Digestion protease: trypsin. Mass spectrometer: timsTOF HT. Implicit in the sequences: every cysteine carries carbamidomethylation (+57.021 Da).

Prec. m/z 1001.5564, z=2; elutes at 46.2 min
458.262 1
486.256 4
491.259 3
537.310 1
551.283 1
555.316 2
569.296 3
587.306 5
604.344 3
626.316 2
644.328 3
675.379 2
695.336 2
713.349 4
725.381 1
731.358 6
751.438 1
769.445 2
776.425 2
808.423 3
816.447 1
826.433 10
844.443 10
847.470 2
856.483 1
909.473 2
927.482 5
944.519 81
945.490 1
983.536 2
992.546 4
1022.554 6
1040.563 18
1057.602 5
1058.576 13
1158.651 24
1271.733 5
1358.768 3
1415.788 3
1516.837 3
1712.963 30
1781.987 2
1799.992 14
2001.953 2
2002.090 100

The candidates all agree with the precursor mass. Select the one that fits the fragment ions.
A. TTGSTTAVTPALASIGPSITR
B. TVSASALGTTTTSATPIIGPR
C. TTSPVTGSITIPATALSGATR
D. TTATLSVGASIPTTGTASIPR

Result: C, TTSPVTGSITIPATALSGATR. The b and y ion matches total 1 for A, 0 for B, 21 for C and 1 for D.

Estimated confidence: secure
What each peak is:
458.262,a5
486.256,b5
491.259,y5
555.316,internal-PVTGSI
569.296,b6-H2O
587.306,b6
604.344,y6
626.316,b7-H2O
644.328,b7
675.379,y7
713.349,b8-H2O
731.358,b8
776.425,y8
816.447,a9
826.433,b9-H2O
844.443,b9
847.470,y9
927.482,b10-H2O
944.519,y10
945.490,b10
992.546,precursor-H2O 2+
1040.563,b11-H2O
1057.602,y11
1058.576,b11
1158.651,y12
1271.733,y13
1358.768,y14
1415.788,y15
1516.837,y16
1712.963,y18
1781.987,y19-H2O
1799.992,y19
2002.090,precursor